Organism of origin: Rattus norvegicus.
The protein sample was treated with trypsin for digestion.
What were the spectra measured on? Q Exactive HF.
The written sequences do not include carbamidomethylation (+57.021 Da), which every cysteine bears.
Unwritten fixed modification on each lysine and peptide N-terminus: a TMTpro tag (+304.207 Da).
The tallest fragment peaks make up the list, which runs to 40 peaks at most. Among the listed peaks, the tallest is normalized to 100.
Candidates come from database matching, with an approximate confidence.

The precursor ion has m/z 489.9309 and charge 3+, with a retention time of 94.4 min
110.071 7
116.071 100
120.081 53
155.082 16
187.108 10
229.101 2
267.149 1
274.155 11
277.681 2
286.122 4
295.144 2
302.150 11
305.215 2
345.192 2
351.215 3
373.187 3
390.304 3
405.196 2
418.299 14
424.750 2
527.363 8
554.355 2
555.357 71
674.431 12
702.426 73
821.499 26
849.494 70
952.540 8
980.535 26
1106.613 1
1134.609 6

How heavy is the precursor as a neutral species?
It is 1466.771 Da, since (m/z − 1.00728) × 3 gives that value.

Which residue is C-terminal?
P, proline.

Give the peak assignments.
y1 116.071
y2 187.108
b1 418.299
b2 555.357
b3 702.426
b4 849.494
b5 980.535
b7 1134.609
y4-H2O 373.187
a1 390.304
a2 527.363
a3 674.431
a4 821.499
a5 952.540
a7 1106.613
PG internal 155.082
MP internal 229.101
FF-CO internal 267.149
MPG internal 286.122
FF internal 295.144
PGF internal 302.150
imm H 110.071
imm F 120.081
whole tag 305.215

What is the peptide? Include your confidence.
1. LHFFMPGFAP (99%)

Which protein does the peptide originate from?
Tubulin beta-3 chain (Tubb3, Q4QRB4), residues 263 to 272 (shared; other genes: 9).

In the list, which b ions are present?
b1, b2, b3, b4, b5 and b7.

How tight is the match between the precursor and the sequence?
The m/z calculates to 489.9308, so the error is +0.2 ppm.

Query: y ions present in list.
y1 and y2.